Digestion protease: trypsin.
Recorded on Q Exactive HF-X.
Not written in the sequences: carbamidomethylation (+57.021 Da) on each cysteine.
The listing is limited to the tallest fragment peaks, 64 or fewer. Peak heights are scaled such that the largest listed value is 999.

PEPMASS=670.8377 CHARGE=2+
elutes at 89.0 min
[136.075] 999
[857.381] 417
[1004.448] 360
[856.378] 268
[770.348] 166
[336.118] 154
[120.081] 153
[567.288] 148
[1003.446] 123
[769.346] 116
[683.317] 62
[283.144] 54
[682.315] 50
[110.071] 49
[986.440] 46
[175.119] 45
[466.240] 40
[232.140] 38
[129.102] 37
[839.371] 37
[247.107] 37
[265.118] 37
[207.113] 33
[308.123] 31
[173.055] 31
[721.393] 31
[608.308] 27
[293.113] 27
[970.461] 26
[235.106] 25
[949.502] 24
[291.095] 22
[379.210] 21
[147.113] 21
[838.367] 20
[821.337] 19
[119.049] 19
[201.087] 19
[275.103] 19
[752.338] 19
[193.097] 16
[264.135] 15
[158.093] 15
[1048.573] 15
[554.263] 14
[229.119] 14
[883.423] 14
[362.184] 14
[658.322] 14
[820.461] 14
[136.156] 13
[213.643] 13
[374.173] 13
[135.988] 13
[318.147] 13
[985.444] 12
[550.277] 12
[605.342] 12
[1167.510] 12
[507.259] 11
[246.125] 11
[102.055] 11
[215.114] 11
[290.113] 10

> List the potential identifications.
EYVEVITCSIK (confidence 0.90)

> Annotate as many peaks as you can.
Y immonium (136.08) | y1-H2O+ (129.10) | a2+ (265.12) | y6+ (721.39) | y5+ (608.31) | b2+ (293.11) | y8+ (949.50) | y1+ (147.11) | b2-H2O+ (275.10) | y9+ (1048.57) | y7+ (820.46) | b3-H2O+ (374.17) | y4+ (507.26) | a1+ (102.06)

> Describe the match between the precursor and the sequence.
We calculate m/z 670.8420, so the error is -6.3 ppm.

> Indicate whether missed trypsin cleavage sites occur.
No, none.

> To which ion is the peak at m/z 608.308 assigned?
That's y5+ at m/z 608.308, in other words the last 5 residues (TCSIK), charge 1+.